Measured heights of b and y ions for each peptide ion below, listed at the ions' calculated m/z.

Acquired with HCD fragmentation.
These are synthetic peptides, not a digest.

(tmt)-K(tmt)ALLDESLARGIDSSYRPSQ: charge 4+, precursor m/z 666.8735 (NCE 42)
(1109.522) 21 "y10+"
(1052.501) 4 "y9+"
(1039.529) 5 "y19++"
(1004.011) 5 "y18++"
(999.660) 4 "b5+"
(947.469) 8 "y17++"
(939.417) 23 "y8+"
(921.048) 6 "b13++"
(890.927) 5 "y16++"
(833.413) 22 "y15++"
(824.390) 67 "y7+"
(771.549) 3 "b3+"
(768.892) 14 "y14++"
(737.358) 9 "y6+"
(726.744) 8 "b16+++"
(672.389) 10 "b15+++"
(668.834) 4 "y12++"
(664.913) 15 "b8++"
(658.465) 5 "b2+"
(650.326) 8 "y5+"
(643.379) 6 "b14+++"
(633.315) 3 "y11++"
(614.368) 43 "b13+++"
(608.371) 68 "b7++"
(587.428) 13 "b1+"
(576.026) 2 "b12+++"
(564.855) 52 "b6++"
(538.331) 3 "b11+++"
(519.324) 8 "b10+++"
(500.334) 100 "b5++"
(487.262) 4 "y4+"
(442.820) 20 "b4++"
(386.278) 55 "b3++"
(331.161) 43 "y3+"
(329.736) 44 "b2++"
(294.218) 28 "b1++"
(234.108) 29 "y2+"
(147.076) 33 "y1+"

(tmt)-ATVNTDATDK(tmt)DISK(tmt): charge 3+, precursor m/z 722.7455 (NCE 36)
(1118.553) 43 "b9+"
(1048.677) 6 "y5+"
(1003.526) 6 "b8+"
(933.515) 16 "y13++"
(902.478) 9 "b7+"
(895.980) 7 "b13++"
(882.991) 13 "y12++"
(852.464) 9 "b12++"
(833.457) 23 "y11++"
(831.441) 57 "b6+"
(795.922) 54 "b11++"
(776.435) 10 "y10++"
(738.409) 7 "b10++"
(725.911) 10 "y9++"
(716.414) 6 "b5+"
(691.419) 18 "y4+"
(668.398) 73 "y8++"
(632.879) 12 "y7++"
(615.366) 18 "b4+"
(582.355) 7 "y6++"
(576.392) 54 "y3+"
(524.842) 100 "y5++"
(501.323) 24 "b3+"
(463.308) 29 "y2+"
(402.255) 30 "b2+"
(376.276) 22 "y1+"
(301.207) 38 "b1+"

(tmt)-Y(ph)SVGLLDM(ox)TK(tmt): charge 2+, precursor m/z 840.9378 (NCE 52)
(1057.517) 2 "b7+"
(942.490) 1 "b6+"
(829.406) 10 "b5+"
(716.322) 37 "b4+"
(659.300) 23 "b3+"
(560.232) 55 "b2+"
(477.323) 17 "y2+"
(473.200) 78 "b1+"
(376.276) 100 "y1+"

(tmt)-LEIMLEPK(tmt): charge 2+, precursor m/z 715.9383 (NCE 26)
(1088.622) 4 "y7+"
(959.580) 9 "y6+"
(958.548) 20 "b6+"
(846.496) 7 "y5+"
(829.505) 6 "b5+"
(715.455) 100 "y4+"
(602.371) 5 "y3+"
(585.381) 6 "b3+"
(473.328) 25 "y2+"
(472.297) 7 "b2+"
(376.276) 2 "y1+"
(343.254) 5 "b1+"

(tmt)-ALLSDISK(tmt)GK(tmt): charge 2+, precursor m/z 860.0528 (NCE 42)
(1418.898) 6 "y9+"
(1305.814) 8 "y8+"
(1286.808) 3 "b8+"
(1192.730) 13 "y7+"
(1105.698) 6 "y6+"
(990.671) 22 "y5+"
(929.551) 8 "b7+"
(877.587) 21 "y4+"
(842.518) 14 "b6+"
(790.555) 13 "y3+"
(729.434) 63 "b5+"
(709.953) 3 "y9++"
(614.407) 10 "b4+"
(596.869) 3 "y7++"
(527.375) 32 "b3+"
(495.839) 11 "y5++"
(433.297) 100 "y2+"
(414.291) 73 "b2+"
(376.276) 73 "y1+"
(301.207) 88 "b1+"

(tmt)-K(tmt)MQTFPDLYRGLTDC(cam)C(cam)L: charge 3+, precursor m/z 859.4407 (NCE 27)
(1482.672) 17 "y12+"
(1270.592) 14 "y10+"
(1157.508) 4 "y9+"
(1143.095) 6 "b15++"
(1094.643) 8 "b5+"
(1063.079) 15 "b14++"
(1005.566) 4 "b13++"
(955.042) 7 "b12++"
(947.575) 6 "b4+"
(869.989) 9 "b10++"
(846.527) 4 "b3+"
(791.939) 6 "b9++"
(741.839) 11 "y12++"
(710.407) 12 "b8++"
(668.238) 3 "y5+"
(653.865) 65 "b7++"
(596.352) 4 "b6++"
(587.428) 3 "b1+"
(567.190) 3 "y4+"
(547.825) 100 "b5++"
(474.291) 42 "b4++"
(452.163) 11 "y3+"
(423.767) 27 "b3++"
(359.738) 6 "b2++"
(294.218) 4 "b1++"
(292.133) 23 "y2+"
(132.102) 2 "y1+"

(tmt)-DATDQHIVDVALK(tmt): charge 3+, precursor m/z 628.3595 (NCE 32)
(986.645) 9 "y7+"
(897.426) 8 "b6+"
(873.561) 49 "y6+"
(774.492) 33 "y5+"
(760.367) 53 "b5+"
(697.859) 8 "b11++"
(662.341) 9 "b10++"
(659.465) 20 "y4+"
(632.309) 27 "b4+"
(626.385) 2 "y9++"
(612.807) 44 "b9++"
(562.355) 2 "y8++"
(560.397) 30 "y3+"
(555.293) 14 "b8++"
(517.282) 2 "b3+"
(505.759) 36 "b7++"
(489.360) 20 "y2+"
(449.217) 100 "b6++"
(376.276) 18 "y1+"
(345.197) 1 "b1+"

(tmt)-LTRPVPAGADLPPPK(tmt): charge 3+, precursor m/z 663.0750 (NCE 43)
(1320.784) 2 "b11+"
(1207.700) 39 "b10+"
(1191.693) 3 "y10+"
(1092.673) 1 "b9+"
(1021.636) 1 "b8+"
(796.524) 3 "b5+"
(780.518) 8 "y5+"
(709.422) 2 "b12++"
(667.434) 22 "y4+"
(660.896) 5 "b11++"
(604.353) 100 "b10++"
(600.403) 4 "b3+"
(570.381) 50 "y3+"
(546.840) 7 "b9++"
(511.321) 9 "b8++"
(482.811) 3 "b7++"
(473.328) 78 "y2+"
(447.292) 1 "b6++"
(444.302) 3 "b2+"
(398.766) 3 "b5++"
(376.276) 55 "y1+"
(343.254) 9 "b1+"
(334.221) 6 "y4++"
(285.694) 32 "y3++"
(237.168) 9 "y2++"

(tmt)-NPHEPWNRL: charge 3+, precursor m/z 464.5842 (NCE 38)
(814.421) 10 "y6+"
(707.367) 6 "b4+"
(685.378) 99 "y5+"
(588.325) 31 "y4+"
(578.325) 27 "b3+"
(476.243) 3 "y7++"
(441.266) 64 "b2+"
(402.714) 3 "b5++"
(402.246) 15 "y3+"
(354.187) 20 "b4++"
(344.213) 100 "b1+"
(343.193) 14 "y5++"
(289.666) 41 "b3++"
(288.203) 4 "y2+"
(132.102) 1 "y1+"

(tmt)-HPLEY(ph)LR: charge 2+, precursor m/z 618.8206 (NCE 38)
(949.438) 5 "b5+"
(870.412) 100 "y6+"
(773.359) 5 "y5+"
(706.409) 7 "b4+"
(660.275) 3 "y4+"
(577.366) 4 "b3+"
(531.233) 10 "y3+"
(475.223) 15 "b5++"
(464.282) 2 "b2+"
(435.710) 2 "y6++"
(367.229) 67 "b1+"
(353.708) 7 "b4++"
(288.203) 3 "y2+"
(175.119) 24 "y1+"

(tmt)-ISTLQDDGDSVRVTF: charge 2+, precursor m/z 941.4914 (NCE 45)
(1174.579) 12 "b9+"
(1002.531) 15 "b7+"
(995.479) 13 "y9+"
(887.504) 20 "b6+"
(880.452) 52 "y8+"
(772.477) 16 "b5+"
(708.404) 97 "y6+"
(644.418) 47 "b4+"
(621.372) 13 "y5+"
(531.334) 100 "b3+"
(522.303) 15 "y4+"
(430.286) 86 "b2+"
(343.254) 86 "b1+"
(267.134) 27 "y2+"
(166.086) 19 "y1+"

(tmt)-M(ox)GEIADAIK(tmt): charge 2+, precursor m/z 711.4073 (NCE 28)
(1045.609) 11 "y8+"
(933.455) 5 "b7+"
(862.418) 30 "b6+"
(859.545) 12 "y6+"
(747.391) 4 "b5+"
(746.461) 18 "y5+"
(676.354) 11 "b4+"
(675.424) 13 "y4+"
(563.270) 15 "b3+"
(560.397) 100 "y3+"
(489.360) 11 "y2+"
(434.227) 2 "b2+"
(377.206) 17 "b1+"
(376.276) 50 "y1+"

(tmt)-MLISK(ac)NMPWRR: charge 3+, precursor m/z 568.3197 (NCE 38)
(1089.600) 5 "b7+"
(958.559) 31 "b6+"
(844.516) 15 "b5+"
(764.920) 23 "b10++"
(745.393) 3 "y5+"
(674.411) 46 "b4+"
(671.874) 27 "y10++"
(615.332) 20 "y9++"
(614.352) 29 "y4+"
(587.379) 77 "b3+"
(558.790) 9 "y8++"
(545.304) 6 "b7++"
(515.274) 8 "y7++"
(479.783) 3 "b6++"
(474.295) 68 "b2+"
(373.200) 5 "y5++"
(361.211) 37 "b1+"
(331.220) 4 "y2+"
(307.680) 23 "y4++"
(175.119) 100 "y1+"
(166.114) 3 "y2++"